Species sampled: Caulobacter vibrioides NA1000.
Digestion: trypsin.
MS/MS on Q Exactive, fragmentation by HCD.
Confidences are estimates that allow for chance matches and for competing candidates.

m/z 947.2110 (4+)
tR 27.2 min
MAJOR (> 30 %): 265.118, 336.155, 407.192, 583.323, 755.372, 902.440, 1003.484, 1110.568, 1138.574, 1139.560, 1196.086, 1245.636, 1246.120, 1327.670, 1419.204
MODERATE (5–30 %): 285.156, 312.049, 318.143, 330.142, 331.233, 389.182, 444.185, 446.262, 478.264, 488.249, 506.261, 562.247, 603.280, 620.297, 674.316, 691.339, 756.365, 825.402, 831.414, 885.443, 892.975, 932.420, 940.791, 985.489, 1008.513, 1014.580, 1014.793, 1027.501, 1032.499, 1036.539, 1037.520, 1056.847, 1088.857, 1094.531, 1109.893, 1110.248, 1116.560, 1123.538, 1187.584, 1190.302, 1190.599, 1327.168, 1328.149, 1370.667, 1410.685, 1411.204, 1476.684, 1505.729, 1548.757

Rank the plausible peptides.
TYAAVNASGNPSYVDGFGPRLPGYSQLTFGDHDAIK (high)

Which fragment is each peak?
  265.118 b2
  285.156 int. AVN
  318.143 b3-18
  330.142 int. NASG
  331.233 y3
  336.155 b3
  389.182 b4-18
  407.192 b4
  446.262 y4
  478.264 a5
  488.249 b5-18
  506.261 b5
  562.247 int. PSYVD
  583.323 y5
  603.280 b6-17
  620.297 b6
  674.316 b7-17
  691.339 b7
  755.372 y7
  902.440 y8
  932.420 b10-17
  985.489 y9-18
  1003.484 y9
  1032.499 y29^3
  1036.539 y19^2
  1116.560 y10
  1138.574 y21^2
  1187.584 y22-17^2
  1196.086 y22^2
  1245.636 y23^2
  1327.168 y24^2
  1370.667 y25^2
  1410.685 y26-17^2
  1419.204 y26^2

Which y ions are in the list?
y3, y4, y5, y7, y8, y9, y10, y19, y21, y22, y23, y24, y25, y26 and y29.